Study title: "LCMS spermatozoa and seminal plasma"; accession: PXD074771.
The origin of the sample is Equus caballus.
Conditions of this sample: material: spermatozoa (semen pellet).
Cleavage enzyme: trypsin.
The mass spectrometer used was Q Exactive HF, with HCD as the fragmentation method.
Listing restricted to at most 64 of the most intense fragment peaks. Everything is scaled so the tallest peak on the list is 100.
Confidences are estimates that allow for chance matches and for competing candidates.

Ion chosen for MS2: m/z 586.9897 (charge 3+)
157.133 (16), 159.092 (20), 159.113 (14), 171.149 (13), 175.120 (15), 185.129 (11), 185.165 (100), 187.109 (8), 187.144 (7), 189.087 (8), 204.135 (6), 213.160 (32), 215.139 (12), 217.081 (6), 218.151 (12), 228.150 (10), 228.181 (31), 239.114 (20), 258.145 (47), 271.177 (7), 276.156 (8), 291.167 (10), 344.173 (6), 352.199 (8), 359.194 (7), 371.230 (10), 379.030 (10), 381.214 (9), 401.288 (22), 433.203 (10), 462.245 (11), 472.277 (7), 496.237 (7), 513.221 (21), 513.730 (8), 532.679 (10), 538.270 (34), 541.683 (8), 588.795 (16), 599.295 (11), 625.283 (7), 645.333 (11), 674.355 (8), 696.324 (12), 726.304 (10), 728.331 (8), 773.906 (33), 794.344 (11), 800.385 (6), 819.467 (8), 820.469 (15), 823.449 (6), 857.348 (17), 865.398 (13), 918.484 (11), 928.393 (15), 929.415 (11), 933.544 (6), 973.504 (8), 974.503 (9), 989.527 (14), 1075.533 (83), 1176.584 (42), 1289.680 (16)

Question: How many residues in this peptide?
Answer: Its length is 15 residues.

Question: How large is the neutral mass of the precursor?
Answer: By the relation M = (m/z − 1.00728) × 3, M is 1757.947 Da.

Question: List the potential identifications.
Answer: IVSGIITPIHEHWEK
Probability correct: 99%

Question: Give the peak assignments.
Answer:
m/z 276.156: y2
m/z 599.295: y4
m/z 728.331: y5
m/z 865.398: y6
m/z 433.203: y6 2+
m/z 1075.533: y8
m/z 538.270: y8 2+
m/z 1176.584: y9
m/z 588.795: y9 2+
m/z 645.333: y10 2+
m/z 773.906: y13 2+
m/z 213.160: b2
m/z 258.145: y2-H2O
m/z 185.165: a2
m/z 159.113: int. VS-CO
m/z 187.109: int. VS
m/z 187.144: int. IT-CO
m/z 215.139: int. IT
m/z 371.230: int. SGII
m/z 800.385: int. PIHEHW
m/z 159.092: imm. W